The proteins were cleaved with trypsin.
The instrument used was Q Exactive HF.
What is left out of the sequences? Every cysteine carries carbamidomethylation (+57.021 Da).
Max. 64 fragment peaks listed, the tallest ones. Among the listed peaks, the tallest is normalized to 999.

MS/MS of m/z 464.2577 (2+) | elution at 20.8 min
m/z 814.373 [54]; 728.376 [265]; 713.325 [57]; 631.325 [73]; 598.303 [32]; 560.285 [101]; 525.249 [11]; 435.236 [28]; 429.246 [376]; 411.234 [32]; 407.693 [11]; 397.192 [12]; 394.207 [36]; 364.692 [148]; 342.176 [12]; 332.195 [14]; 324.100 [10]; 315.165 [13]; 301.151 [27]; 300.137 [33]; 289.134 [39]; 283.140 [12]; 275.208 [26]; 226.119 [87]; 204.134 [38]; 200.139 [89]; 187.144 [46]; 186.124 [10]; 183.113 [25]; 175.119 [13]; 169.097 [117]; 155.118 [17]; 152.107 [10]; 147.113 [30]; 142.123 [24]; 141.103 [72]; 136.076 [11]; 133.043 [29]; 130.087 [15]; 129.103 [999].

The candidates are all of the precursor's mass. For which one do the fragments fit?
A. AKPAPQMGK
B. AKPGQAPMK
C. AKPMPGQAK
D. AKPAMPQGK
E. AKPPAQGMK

AKPAMPQGK, choice D. Series b and y, matched ions: 7 for A, 5 for B, 5 for C, 9 for D and 5 for E.

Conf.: secure, 99%
Interpreted peaks:
y1-H2O	129.103
y1-NH3	130.087
y1	147.113
b2-NH3	183.113
y2-H2O	186.124
b2	200.139
y2	204.134
int(PQG)	283.140
int(PAM)	300.137
y3-NH3	315.165
y3	332.195
y7²⁺	364.692
int(PAMP)	397.192
y4-H2O	411.234
y4	429.246
int(PAMPQ)	525.249
y5	560.285
y6	631.325
y7	728.376